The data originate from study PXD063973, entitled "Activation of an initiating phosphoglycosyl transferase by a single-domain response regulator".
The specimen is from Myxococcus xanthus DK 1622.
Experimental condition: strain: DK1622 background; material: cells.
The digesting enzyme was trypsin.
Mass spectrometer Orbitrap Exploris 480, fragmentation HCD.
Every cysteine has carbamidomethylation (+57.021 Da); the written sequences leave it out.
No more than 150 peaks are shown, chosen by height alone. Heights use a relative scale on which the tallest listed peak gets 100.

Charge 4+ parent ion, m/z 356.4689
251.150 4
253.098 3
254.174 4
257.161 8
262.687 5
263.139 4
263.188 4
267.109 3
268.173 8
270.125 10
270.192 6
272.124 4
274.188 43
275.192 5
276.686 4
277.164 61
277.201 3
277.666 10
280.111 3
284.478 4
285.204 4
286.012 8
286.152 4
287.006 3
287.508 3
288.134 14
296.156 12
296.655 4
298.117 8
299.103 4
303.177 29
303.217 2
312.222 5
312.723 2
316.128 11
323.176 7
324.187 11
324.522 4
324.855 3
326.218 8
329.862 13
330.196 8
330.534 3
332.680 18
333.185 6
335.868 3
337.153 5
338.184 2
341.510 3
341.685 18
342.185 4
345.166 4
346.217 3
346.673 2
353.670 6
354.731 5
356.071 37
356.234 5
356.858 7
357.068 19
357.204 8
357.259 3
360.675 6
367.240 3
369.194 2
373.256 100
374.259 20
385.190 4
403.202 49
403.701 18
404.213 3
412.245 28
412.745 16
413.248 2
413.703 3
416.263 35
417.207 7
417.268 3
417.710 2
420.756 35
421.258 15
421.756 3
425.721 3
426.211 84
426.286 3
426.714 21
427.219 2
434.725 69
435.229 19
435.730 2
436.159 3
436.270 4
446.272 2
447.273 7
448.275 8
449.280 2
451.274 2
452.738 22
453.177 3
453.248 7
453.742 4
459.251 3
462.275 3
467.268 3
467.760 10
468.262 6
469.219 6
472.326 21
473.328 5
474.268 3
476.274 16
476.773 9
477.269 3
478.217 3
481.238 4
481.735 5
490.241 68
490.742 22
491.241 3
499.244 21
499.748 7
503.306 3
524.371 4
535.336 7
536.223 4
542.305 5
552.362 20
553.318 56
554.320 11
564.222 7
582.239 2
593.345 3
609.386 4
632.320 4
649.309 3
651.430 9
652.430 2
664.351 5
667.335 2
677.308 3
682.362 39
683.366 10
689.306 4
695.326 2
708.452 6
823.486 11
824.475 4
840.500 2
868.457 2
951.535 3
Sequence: KRPAVVGDQVVVR
Assignment confidence: confident
Not ruled out: nothing close
PTMs: none
Elemental formula: C62H111N21O17
Theoretical neutral mass: 1421.8467 Da
Precursor mass error: -0.1 ppm
Matched intensity: 25%
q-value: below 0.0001
From protein: Dihydrolipoamide acetyltransferase component of pyruvate dehydrogenase complex (MXAN_4217, Q1D4N1)
Species: Myxococcus xanthus
Order taken from the database: K1-R2, P3-V5, V12-R13
Identified fragments: 257.161 is y2-NH3, 268.173 is b2-NH3, 272.124 is VGD internal, 274.188 is y2, 275.192 is y2 iso1, 276.686 is b5 2+, 285.204 is b2, 326.218 is b6 2+, 346.217 is b7-NH3 2+, 354.731 is b7 2+, 373.256 is y3, 374.259 is y3 iso1, 412.245 is b8 2+, 412.745 is b8 2+ iso1, 413.248 is b8 2+ iso2, 436.270 is b4-NH3, 467.268 is b9-H2O 2+, 467.760 is b9-NH3 2+, 468.262 is b9-NH3 2+ iso1, 472.326 is y4, 473.328 is y4 iso1, 476.274 is b9 2+, 476.773 is b9 2+ iso1, 477.269 is y9-NH3 2+, 524.371 is a5, 535.336 is b5-NH3, 552.362 is b5, 651.430 is b6, 652.430 is b6 iso1, 708.452 is b7, 823.486 is b8, 951.535 is b9